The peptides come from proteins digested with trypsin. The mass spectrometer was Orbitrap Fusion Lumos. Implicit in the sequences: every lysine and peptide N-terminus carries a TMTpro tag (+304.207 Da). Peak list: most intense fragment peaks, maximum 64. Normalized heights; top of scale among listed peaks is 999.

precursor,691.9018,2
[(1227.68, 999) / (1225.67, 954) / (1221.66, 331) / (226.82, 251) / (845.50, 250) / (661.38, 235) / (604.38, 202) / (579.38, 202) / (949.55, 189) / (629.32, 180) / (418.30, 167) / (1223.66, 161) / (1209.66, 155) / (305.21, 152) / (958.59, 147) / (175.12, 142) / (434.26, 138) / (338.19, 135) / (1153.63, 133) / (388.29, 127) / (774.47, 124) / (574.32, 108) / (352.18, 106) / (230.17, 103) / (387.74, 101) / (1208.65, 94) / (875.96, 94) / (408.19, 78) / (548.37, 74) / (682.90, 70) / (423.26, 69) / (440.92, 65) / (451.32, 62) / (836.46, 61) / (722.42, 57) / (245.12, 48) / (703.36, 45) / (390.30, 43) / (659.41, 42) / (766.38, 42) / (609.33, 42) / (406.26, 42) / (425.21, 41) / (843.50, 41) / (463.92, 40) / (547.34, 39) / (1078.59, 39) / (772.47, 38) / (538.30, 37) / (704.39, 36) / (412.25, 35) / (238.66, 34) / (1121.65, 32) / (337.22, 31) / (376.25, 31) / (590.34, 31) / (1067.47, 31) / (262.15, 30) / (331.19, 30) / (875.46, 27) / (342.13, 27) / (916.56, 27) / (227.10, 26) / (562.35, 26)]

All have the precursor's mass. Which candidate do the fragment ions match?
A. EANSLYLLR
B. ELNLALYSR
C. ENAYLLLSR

Answer: B
Compare the matched b and y ions: 3 for A, 15 for B and 5 for C.

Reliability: 0.99
Peak labels: [(175.12, "y1"), (262.15, "y2"), (425.21, "y3"), (538.30, "y4"), (609.33, "y5"), (722.42, "y6"), (836.46, "y7"), (949.55, "y8"), (434.26, "b1"), (547.34, "b2"), (661.38, "b3"), (774.47, "b4"), (845.50, "b5"), (958.59, "b6"), (1121.65, "b7"), (245.12, "y2-NH3"), (408.19, "y3-NH3"), (406.26, "a1"), (682.90, "parent-H2O^2"), (412.25, "LNLA internal"), (305.21, "tag ion")]